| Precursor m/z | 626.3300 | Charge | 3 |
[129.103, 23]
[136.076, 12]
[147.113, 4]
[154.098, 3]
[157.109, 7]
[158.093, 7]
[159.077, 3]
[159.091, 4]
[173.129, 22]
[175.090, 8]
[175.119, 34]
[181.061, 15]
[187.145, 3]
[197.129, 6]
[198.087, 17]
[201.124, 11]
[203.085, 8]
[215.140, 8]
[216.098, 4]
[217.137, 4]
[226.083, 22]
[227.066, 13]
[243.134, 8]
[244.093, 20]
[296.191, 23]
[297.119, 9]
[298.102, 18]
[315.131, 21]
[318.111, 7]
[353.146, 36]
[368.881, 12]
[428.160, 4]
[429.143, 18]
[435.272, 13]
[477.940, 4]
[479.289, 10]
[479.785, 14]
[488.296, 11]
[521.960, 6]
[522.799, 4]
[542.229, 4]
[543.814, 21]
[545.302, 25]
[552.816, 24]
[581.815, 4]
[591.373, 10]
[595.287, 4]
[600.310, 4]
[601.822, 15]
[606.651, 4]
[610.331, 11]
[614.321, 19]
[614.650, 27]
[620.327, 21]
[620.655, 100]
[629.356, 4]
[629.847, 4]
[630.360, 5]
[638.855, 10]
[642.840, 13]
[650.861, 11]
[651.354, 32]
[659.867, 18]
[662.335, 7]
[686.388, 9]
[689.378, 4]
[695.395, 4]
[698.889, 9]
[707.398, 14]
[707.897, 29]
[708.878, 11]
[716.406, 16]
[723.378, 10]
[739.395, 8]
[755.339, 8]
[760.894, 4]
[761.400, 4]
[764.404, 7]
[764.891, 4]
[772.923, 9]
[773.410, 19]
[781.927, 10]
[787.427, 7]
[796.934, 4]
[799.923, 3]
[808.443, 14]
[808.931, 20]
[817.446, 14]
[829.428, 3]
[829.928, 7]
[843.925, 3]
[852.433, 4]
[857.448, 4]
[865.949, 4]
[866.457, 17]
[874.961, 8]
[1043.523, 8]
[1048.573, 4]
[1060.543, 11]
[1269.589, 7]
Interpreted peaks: y1 175.119, y3 435.272, y4 591.373, y4^2 296.191, y7^2 488.296, y8^2 552.816, y9^2 610.331, y10^2 659.867, y11^2 716.406, y12^2 781.927, y13^2 817.446, y13^3 545.302, y14^2 874.961, b2 244.093, b3 315.131, y1-H2O 157.109, y1-NH3 158.093, y5-NH3 689.378, y7-H2O^2 479.289, y7-NH3^2 479.785, y8-H2O^2 543.814, y9-NH3^2 601.822, y10-H2O^2 650.861, y10-NH3^2 651.354, y11-H2O^2 707.398, y11-NH3^2 707.897, y12-H2O^2 772.923, y12-NH3^2 773.410, y13-H2O^2 808.443, y13-NH3^2 808.931, y14-H2O^2 865.949, b2-H2O 226.083, b2-NH3 227.066, b3-H2O 297.119, b3-NH3 298.102, b4-H2O 428.160, b4-NH3 429.143, b5-NH3 542.229, b7-H2O 755.339, b11-NH3 1269.589, a2 216.098, prec-H2O^3 620.327, prec-NH3^3 620.655, internal AM-CO 175.090, internal AM 203.085, internal EL-CO 215.140, internal EL 243.134, internal DAM 318.111
Peptide call: QDAMLVDELRDRLFR (almost certain)
Precursor mass error: +3.0 ppm; Intensity explained: 63%; Bond coverage: 11 of 14; Organism: Homo sapiens; Neutral mass: 1875.968 Da; Stretches of unproven order: L9-D11, L13-F14

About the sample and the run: Source species: Homo sapiens. Peptides were generated by digestion with trypsin. Fragmentation method: HCD.